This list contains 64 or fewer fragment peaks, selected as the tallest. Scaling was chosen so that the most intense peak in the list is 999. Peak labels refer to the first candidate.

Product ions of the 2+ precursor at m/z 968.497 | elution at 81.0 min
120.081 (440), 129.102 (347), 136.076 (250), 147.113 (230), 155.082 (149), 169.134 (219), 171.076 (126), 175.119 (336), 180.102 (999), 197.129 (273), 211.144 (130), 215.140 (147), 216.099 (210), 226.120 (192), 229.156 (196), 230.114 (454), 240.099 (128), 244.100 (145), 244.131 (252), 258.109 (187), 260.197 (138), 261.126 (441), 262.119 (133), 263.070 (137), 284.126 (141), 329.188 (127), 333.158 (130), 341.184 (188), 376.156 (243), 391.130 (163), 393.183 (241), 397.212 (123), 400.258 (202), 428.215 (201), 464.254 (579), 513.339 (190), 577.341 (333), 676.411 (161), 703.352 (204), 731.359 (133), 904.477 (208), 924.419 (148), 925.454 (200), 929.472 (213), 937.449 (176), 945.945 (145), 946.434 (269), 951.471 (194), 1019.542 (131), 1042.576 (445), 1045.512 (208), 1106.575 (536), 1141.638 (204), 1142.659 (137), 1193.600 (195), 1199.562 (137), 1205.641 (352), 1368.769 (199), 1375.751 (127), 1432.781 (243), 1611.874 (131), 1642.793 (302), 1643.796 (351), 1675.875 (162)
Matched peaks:
y1	147.113
y2	260.197
y4	464.254
y5	577.341
y6	676.411
y9	1019.542
y10	1106.575
y11	1205.641
y13	1375.751
y14	1432.781
y16	1675.875
b2	261.126
b3	376.156
y1-H2O	129.102
y4-CH4SO	400.258
y5-CH4SO	513.339
y10-CH4SO	1042.576
y14-CH4SO	1368.769
b2-CH4SO	197.129
internal M[+15.9949]DQ	391.130
Putative peptide: IM[+15.9949]DQGGLVSDDIVIGM[+15.9949]IK (confidence 99%)
Elemental formula: C82H142N20O29S2; Calculated mass: 1934.9693 Da; Intensity explained: 37%; Cleavages seen: 12 of 17; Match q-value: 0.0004; Protein: Adenylate kinase (ADK1, A0ABP0CF88); Residues: 93-110; Order not shown by the fragments: I1-M2, G6-L7, D10-I12, G15-M16

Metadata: Source species: Sporothrix sp. Extracellular vesicles were isolated from two sporotrichosis agents, Sporothrix brasiliensis and Sporothrix schenckii, grown on solid medium, and their protein cargo was characterised by label-free proteomics to find shared and species-specific components. Three biological replicates per species were run, mostly in technical duplicate. The protein sample was treated with trypsin for digestion. The spectra come from Orbitrap Exploris 480, and fragmentation was by HCD.